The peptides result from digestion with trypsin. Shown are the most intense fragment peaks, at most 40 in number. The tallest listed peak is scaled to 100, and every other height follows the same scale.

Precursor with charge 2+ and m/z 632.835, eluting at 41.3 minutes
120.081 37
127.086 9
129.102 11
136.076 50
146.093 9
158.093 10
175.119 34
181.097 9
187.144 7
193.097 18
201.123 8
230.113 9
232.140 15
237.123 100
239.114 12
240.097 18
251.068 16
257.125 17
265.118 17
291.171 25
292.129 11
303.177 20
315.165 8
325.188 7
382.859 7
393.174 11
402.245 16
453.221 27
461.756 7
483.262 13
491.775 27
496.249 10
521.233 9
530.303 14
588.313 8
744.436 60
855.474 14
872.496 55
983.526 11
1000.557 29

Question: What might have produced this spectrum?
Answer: TYQQITQVAGR
Certainty: 99%

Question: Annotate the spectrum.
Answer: y1+ (175.119) | y2+ (232.140) | y3+ (303.177) | y4+ (402.245) | y5+ (530.303) | y7+ (744.436) | y8+ (872.496) | y9+ (1000.557) | b2+ (265.118) | b3+ (393.174) | b4+ (521.233) | y1-NH3+ (158.093) | y8-NH3+ (855.474) | y9-NH3+ (983.526) | y9-H2O++ (491.775) | a2+ (237.123) | int(TQ) (230.113) | int(QQ) (257.125) | int(YQ) (292.129) | Imm-Y (136.076)

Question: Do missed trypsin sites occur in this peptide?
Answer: It has none.

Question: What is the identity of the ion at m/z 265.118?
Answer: That's b2+ at m/z 265.118, in other words the first 2 residues (TY), charge 1+.

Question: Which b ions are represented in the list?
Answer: b2, b3 and b4.